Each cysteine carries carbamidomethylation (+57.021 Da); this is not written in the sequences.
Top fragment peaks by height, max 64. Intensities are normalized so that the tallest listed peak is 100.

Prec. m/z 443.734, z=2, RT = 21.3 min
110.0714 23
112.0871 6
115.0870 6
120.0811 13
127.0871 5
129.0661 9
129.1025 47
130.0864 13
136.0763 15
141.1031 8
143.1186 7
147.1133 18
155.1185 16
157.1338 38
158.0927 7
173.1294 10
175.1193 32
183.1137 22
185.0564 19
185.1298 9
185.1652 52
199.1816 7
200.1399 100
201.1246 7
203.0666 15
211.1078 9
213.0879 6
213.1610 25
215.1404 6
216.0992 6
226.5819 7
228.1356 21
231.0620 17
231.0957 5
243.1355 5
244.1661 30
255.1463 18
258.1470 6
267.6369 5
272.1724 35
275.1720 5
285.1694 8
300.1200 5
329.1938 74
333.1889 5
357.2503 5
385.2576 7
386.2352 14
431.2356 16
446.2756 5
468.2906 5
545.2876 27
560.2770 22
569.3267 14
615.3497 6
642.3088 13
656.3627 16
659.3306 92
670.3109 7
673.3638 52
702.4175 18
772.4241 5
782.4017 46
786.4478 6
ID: NLNCLPR
ID confidence: firm
Mods: only the fixed ones
Molecular formula: C36H63N13O11S
Bonds covered: 5 of 6
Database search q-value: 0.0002
Residues the ladder does not order: N1-L2
Annotation:
175.1193 → y1
272.1724 → y2
385.2576 → y3
545.2876 → y4
659.3306 → y5
228.1356 → b2
158.0927 → y1-NH3
255.1463 → y2-NH3
642.3088 → y5-NH3
211.1078 → b2-NH3
200.1399 → a2
112.0871 → Imm-R-NH3

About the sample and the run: Material from Arabidopsis thaliana was analysed. Recorded for this sample: strain: Col-0; genotype: wild type; treatment: 15N metabolic labelling. The proteins had been digested by trypsin. Fragmentation was carried out by HCD, with Orbitrap Exploris 240 as the instrument.